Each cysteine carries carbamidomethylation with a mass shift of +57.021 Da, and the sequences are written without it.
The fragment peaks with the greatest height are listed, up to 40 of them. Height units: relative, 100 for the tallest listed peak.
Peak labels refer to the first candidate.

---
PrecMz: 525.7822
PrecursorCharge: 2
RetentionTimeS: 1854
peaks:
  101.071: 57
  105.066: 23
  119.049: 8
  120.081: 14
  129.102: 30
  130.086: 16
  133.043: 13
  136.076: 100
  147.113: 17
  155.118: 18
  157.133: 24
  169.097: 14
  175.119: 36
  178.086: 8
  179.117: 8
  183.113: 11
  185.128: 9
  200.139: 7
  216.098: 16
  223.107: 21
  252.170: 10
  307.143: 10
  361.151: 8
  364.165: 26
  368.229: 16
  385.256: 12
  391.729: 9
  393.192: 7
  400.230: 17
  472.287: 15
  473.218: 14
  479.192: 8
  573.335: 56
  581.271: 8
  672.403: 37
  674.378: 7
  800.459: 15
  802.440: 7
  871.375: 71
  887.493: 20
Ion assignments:
175.12  y1 +R
385.26  y3 +PI
472.29  y4 +S
573.34  y5 +T
672.40  y6 +V
800.46  y7 +Q
887.49  y8 +S
368.23  y3-NH3
391.73  y7-H2O^2
361.15  b3-H2O
223.11  a2
216.10  internal SQ
101.07  Imm-Q
136.08  Imm-Y
Possible identities:
  YSQVTSPIR, 0.99
Molecular formula: C46H75N13O15
Calculated monoisotopic mass: 1049.5506 Da
Precursor mass error: -0.7 ppm
Explained intensity: 51%
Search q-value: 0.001
From protein: Exoribonuclease II (Synpcc7942_1124, Q31P65)
Residues: 531-539
Protein's organism: Synechococcus elongatus
Observed mass: 1049.550 Da
Stretches of unproven order: P7-I8

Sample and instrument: The specimen is from Synechococcus elongatus PCC 7942 = FACHB-805. Sample conditions: strain: PCC 7942; material: isolated thylakoid membranes; genotype: wild type; medium: BG11; treatment: growth light (40 µmol photons m-2 s-1); time: 14 days. Enzyme: trypsin. The instrument used was Q Exactive.